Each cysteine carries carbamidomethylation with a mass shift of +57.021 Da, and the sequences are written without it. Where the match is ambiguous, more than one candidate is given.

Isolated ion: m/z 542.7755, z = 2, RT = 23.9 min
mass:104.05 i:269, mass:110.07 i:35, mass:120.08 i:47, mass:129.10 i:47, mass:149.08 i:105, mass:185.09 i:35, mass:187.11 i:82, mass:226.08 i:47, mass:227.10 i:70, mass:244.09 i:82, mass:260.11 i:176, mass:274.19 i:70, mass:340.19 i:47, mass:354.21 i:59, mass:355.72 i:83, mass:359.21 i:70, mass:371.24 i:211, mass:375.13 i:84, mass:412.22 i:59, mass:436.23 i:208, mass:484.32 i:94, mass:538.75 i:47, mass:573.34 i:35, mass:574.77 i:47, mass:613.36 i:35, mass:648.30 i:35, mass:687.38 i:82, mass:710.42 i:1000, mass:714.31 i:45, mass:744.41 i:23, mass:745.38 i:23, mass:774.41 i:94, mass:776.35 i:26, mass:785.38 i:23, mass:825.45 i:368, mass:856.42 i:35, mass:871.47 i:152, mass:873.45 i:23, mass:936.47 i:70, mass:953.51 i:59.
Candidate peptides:
1) MQDPELPVR (99%)
Chemical formula: C46H77N13O15S
Explained intensity: 67%
Bonds covered: 7 of 8
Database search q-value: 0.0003
Precursor neutral mass: 1083.536 Da
Peaks accounted for: imm. M 104.05 | internal-PE 227.10 | internal-QD 244.09 | b2 260.11 | y2 274.19 | internal-PEL 340.19 | y3-NH3 354.21 | y6++ 355.72 | y3 371.24 | b3 375.13 | y4 484.32 | y5 613.36 | y6 710.42 | b6 714.31 | y7 825.45 | y8-NH3 936.47 | y8 953.51

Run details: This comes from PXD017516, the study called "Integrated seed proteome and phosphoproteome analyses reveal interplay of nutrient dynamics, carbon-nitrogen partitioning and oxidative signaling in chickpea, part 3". The sample was sourced from Cicer arietinum. The sample: material: seed; extract: TiO2 phosphopeptide enrichment. Enzyme: trypsin. Data were collected on TripleTOF 6600.